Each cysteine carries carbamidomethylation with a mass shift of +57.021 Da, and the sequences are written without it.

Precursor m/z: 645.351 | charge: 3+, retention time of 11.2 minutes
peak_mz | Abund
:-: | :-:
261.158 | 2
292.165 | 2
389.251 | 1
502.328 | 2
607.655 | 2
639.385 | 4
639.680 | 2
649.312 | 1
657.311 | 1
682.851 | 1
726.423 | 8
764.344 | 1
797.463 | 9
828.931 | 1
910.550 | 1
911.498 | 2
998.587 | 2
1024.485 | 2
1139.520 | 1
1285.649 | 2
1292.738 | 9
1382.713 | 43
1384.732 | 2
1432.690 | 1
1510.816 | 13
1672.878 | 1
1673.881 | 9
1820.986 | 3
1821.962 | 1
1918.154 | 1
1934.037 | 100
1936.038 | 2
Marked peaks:
389.251	y3+ +TLR
502.328	y4+ +I
639.385	y5+ +H
726.423	y6+ +S
797.463	y7+ +A
910.550	y8+ +L
1285.649	y12+
1382.713	y13+ +P
1510.816	y14+ +K
1673.881	y15+ +Y
607.655	y16+++ +F
261.158	b2+ +LF
1024.485	b9+
1432.690	b13+
682.851	y13-H2O++
828.931	y15-NH3++
639.680	prec-NH3+++
292.165	YK internal
Peptide call: LFYKPGACSLASHITLR (99%)
Monoisotopic mass: 1933.0244 Da | Share of listed intensity explained: 45% | Backbone bonds with an ion: 11 of 16 | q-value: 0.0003 | Protein match: Glutathione S-transferase GstA (gstA, P0A9D3) | Location: 3-19 | Species: Escherichia coli | Measured neutral mass: 1933.031 Da

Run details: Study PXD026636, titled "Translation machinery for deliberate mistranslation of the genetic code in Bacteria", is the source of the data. Sample organism: Escherichia coli. Recorded for this sample: material: affinity-purified GFP-mCherry reporter protein; extract: trypsin and chymotrypsin digest. Digestion of the proteins employed trypsin. Measured on timsTOF Pro.